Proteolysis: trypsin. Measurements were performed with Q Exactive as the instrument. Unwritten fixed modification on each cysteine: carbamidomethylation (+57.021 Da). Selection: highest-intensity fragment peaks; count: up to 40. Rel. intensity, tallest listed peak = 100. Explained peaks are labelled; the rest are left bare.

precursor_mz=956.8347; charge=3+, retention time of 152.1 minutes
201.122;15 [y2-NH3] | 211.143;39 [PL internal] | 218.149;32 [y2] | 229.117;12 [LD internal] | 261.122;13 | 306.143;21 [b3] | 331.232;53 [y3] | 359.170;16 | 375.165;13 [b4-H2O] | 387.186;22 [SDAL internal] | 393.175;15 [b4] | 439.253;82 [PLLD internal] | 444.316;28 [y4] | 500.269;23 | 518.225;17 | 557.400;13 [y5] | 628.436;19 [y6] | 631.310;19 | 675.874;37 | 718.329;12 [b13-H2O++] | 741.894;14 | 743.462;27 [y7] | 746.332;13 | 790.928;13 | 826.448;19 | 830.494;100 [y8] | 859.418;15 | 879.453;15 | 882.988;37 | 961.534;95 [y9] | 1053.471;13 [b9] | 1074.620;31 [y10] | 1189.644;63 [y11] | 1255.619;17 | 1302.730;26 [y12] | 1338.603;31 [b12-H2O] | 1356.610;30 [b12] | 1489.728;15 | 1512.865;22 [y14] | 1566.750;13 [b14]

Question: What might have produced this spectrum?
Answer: AAYSFYNVHTTTPLLDLMSDALILAK (confidence 0.99)

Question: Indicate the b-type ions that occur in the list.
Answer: b3, b4, b9, b12 and b14.

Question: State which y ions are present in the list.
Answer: y2, y3, y4, y5, y6, y7, y8, y9, y10, y11, y12 and y14.

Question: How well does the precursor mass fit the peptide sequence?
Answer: A theoretical m/z of 956.8332 puts the error at +1.5 ppm.